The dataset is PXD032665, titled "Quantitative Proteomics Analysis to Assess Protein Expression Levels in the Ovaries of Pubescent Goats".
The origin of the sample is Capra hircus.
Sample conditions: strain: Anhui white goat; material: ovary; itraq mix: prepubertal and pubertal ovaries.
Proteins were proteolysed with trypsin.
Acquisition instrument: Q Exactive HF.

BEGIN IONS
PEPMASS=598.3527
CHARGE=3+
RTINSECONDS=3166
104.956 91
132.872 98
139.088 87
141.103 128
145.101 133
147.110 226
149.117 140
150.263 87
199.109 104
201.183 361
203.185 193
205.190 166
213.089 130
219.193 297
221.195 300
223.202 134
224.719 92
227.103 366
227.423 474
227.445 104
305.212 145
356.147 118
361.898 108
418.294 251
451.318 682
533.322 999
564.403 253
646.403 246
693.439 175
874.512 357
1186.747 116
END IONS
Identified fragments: 227.103 = internal-PE, 305.212 = whole tag, 418.294 = b1, 451.318 = y1, 533.322 = b2, 564.403 = y2, 646.403 = b3, 693.439 = y3, 874.512 = b5
Rank 1: (+304.21)-IDILDPEELK(+304.21)
Reliability: 0.99
Molecular formula: C67[13C]14H137N17[15N]2O25 | Precursor mass error: -4.5 ppm | Share of listed intensity explained: 48%